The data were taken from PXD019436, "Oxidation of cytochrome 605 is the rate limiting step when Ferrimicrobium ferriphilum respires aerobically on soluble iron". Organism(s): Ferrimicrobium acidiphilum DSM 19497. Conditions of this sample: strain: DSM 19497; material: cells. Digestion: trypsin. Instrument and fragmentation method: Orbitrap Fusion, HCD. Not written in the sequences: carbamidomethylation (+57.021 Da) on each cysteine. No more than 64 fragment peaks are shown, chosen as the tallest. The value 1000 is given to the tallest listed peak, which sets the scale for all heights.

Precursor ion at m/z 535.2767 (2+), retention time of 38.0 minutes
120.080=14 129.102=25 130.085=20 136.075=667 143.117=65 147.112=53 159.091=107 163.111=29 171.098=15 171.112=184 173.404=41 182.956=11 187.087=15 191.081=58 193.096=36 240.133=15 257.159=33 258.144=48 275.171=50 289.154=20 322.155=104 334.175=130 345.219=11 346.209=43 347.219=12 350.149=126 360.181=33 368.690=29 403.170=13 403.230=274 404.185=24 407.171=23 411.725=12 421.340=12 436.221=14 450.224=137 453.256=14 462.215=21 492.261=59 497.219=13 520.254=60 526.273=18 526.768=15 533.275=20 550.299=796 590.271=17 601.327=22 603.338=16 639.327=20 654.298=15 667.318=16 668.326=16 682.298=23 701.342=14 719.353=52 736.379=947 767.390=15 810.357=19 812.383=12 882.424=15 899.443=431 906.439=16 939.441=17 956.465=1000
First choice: LGYWFGAQK (very strong, 99%)
Modifications: none
Elemental formula: C53H72N12O12
Calculated monoisotopic mass: 1068.5393 Da
Precursor error: -0.4 ppm
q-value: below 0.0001
Source protein: L-lysine--8-amino-7-oxononanoate transaminase (bioK1, A0A0D8FYE0)
Organism: Ferrimicrobium acidiphilum
Observed mass: 1068.539 Da
Annotated peaks: immonium F (120.080), y1-H2O (129.102), y1-NH3 (130.085), immonium Y (136.075), a2 (143.117), y1 (147.112), immonium W (159.091), b2 (171.112), y2-H2O (257.159), y2-NH3 (258.144), y2 (275.171), int. YW-CO (322.155), b3 (334.175), y3 (346.209), int. YW (350.149), y6-NH3²⁺ (360.181), y6²⁺ (368.690), y4 (403.230), int. GYW (407.171), y7²⁺ (450.224), int. WFGA (462.215), a4 (492.261), int. YWF (497.219), b4 (520.254), parent-H2O²⁺ (526.273), parent-NH3²⁺ (526.768), y5-NH3 (533.275), y5 (550.299), a5 (639.327), b5 (667.318), y6-NH3 (719.353), y6 (736.379), y7-NH3 (882.424), y7 (899.443), y8-NH3 (939.441), y8 (956.465)